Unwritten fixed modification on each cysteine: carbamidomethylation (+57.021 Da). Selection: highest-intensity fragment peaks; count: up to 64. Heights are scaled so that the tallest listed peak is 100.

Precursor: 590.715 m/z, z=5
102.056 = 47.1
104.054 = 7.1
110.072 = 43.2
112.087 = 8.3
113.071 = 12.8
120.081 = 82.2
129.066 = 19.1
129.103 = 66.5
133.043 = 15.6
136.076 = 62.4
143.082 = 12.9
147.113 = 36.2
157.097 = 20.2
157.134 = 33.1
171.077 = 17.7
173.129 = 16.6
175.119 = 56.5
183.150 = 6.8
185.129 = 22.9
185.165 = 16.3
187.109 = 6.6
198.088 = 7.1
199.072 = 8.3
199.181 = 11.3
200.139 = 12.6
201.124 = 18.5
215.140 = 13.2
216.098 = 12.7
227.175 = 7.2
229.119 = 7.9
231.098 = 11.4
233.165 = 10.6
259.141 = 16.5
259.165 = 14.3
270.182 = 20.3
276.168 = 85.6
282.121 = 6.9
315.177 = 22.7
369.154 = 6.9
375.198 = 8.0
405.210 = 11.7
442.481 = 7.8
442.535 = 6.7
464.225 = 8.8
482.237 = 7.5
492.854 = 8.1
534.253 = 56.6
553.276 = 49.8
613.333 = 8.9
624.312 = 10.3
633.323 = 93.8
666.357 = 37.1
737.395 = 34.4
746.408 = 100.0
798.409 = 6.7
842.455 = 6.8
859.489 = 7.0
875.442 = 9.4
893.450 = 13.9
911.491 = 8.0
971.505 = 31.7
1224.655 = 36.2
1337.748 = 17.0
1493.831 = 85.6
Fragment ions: y1 = 175.12, y2 = 276.17, y7 = 737.40, y9 = 971.51, y11 = 1224.66, y12 = 1337.75, y14 = 1493.83, y18^3 = 666.36, b2 = 216.10, y2-17 = 259.14, y16-18^2 = 859.49, b2-18 = 198.09, b2-17 = 199.07, int. IGV = 270.18, immonium E = 102.06, immonium H = 110.07, immonium R-17 = 112.09, immonium F = 120.08, immonium C(cam) = 133.04
Proposed peptide: NTEEIRPITCEIGVLPRPHGSAVFTR 0.90
Molecular formula: C128H209N39O39S
Calculated monoisotopic mass: 2948.5291 Da
Likely co-fragmented peptide: GSHSLAIASSLLVEETR, charge 3, m/z 590.65; its peaks: b3 = 282.12, b4 = 369.15, y3 = 405.21, b5 = 482.24, y4 = 534.25, b6 = 553.28, y5 = 633.32, y6 = 746.41

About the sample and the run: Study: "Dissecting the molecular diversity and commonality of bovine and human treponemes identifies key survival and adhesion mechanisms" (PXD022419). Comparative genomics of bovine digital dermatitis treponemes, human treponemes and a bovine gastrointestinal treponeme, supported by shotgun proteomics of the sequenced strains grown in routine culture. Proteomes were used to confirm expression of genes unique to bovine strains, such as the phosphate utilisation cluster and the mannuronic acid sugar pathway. Conditions of this sample: material: cell pellet. Enzyme: trypsin. The mass spectrometer was Q Exactive.